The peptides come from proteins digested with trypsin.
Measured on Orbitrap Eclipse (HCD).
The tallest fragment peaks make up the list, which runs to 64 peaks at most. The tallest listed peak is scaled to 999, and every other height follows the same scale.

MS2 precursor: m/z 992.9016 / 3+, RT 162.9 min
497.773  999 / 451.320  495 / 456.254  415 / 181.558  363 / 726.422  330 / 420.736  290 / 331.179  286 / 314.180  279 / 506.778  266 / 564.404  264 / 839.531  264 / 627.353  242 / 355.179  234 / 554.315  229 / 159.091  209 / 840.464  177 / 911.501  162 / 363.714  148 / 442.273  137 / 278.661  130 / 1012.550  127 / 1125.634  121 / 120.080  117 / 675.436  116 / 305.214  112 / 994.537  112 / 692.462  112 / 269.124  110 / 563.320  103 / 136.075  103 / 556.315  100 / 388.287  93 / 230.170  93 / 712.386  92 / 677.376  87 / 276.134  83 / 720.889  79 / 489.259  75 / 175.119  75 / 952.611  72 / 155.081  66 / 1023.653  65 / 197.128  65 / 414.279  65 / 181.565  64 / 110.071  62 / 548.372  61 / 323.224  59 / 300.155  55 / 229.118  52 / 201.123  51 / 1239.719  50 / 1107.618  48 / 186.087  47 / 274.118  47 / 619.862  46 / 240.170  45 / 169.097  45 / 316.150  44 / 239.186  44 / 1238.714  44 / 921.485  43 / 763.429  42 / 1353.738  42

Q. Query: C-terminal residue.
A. Lysine (K)

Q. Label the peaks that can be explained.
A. y1 +K(tmtpro) = 451.320; y2 +L = 564.404; y3 +Q = 692.462; y4 +F = 839.531; y5 +I = 952.611; y6 +A = 1023.653; b1 +(tmtpro)-H = 442.273; b2 +N = 556.315; b2++ = 278.661; b3 +A = 627.353; b3++ = 314.180; b4 +V = 726.422; b4++ = 363.714; b5 +N = 840.464; b5++ = 420.736; b6 +A = 911.501; b6++ = 456.254; b7 +T = 1012.550; b7++ = 506.778; b8 +L = 1125.634; b8++ = 563.320; b9 +I = 1238.714; b9++ = 619.862; b10 +D = 1353.738; b10++ = 677.376; b11++ +S = 720.889; y3-NH3 = 675.436; b7-H2O = 994.537; b7-H2O++ = 497.773; b8-H2O = 1107.618; b8-H2O++ = 554.315; a1 = 414.279; int. NA = 186.087; int. ID-CO = 201.123; int. ID = 229.118; int. SW = 274.118; int. FQ = 276.134; int. DIA = 300.155; int. IDS = 316.150; imm. H = 110.071; imm. F = 120.080; imm. W = 159.091; tag ion = 305.214; b9 13C = 1239.719

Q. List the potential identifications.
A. (tmtpro)-HNAVNATLIDSWVDIAIFQLK(tmtpro) 99%

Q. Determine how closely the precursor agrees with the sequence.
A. Theory gives m/z 992.8983; the error is then +3.4 ppm.

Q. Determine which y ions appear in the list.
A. y1, y2, y3, y4, y5 and y6.